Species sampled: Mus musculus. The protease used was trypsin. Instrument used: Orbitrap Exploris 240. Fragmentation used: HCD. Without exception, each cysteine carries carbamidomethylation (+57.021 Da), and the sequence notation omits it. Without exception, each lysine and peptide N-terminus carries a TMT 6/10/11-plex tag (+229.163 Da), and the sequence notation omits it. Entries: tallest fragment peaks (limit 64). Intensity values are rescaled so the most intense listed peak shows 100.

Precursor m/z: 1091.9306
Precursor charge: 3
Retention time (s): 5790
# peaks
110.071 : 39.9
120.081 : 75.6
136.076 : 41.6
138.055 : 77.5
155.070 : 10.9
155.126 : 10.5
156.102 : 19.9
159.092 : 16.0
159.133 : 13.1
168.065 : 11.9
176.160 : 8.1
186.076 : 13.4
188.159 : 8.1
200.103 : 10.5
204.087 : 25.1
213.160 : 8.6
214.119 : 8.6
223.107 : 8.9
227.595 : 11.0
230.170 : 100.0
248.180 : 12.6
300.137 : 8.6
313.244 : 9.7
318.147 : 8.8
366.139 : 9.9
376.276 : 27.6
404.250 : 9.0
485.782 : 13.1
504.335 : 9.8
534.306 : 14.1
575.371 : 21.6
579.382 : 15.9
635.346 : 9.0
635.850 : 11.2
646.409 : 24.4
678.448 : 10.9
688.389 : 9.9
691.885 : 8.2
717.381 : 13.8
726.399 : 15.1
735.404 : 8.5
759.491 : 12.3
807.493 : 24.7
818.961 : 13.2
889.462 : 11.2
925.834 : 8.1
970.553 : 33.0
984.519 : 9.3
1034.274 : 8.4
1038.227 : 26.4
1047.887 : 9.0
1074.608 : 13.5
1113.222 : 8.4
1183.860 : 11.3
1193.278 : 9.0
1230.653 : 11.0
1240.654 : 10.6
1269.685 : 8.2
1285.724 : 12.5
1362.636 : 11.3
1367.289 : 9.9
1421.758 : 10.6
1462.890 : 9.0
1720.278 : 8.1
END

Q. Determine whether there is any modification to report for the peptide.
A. No modification to report.

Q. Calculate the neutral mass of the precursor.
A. 3272.770 Da, i.e. (m/z − 1.00728) × 3.

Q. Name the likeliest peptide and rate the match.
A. HVLVEYPMALSFAAAQELWELAAQK
Probability: 99%
Competing matches: none in contention

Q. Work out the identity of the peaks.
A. 230.170 -> whole tag | 120.081 -> Imm-F | 136.076 -> Imm-Y | 110.071 -> Imm-H | 970.553 -> b6 | 376.276 -> y1 | 807.493 -> b5 | 646.409 -> y4 | 575.371 -> y3 | 159.092 -> Imm-W | 579.382 -> b3 | 726.399 -> b11-H2O²⁺ | 534.306 -> b7²⁺ | 1074.608 -> y7 | 485.782 -> b6²⁺ | 759.491 -> y5 | 635.850 -> b9²⁺ isotope | 678.448 -> b4 | 200.103 -> internal AQ | 504.335 -> y2 | 404.250 -> b5²⁺ | 635.346 -> b9²⁺ | 300.137 -> internal PMA | 214.119 -> internal AAA | 213.160 -> internal VL | 735.404 -> b11²⁺ | 691.885 -> b10²⁺ | 1269.685 -> b9

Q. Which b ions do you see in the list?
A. b3, b4, b5, b6, b7, b9, b10 and b11.

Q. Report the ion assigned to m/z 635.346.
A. It is b9²⁺ at m/z 635.346: the first 9 residues (HVLVEYPMA), charge 2+.

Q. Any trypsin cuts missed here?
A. No.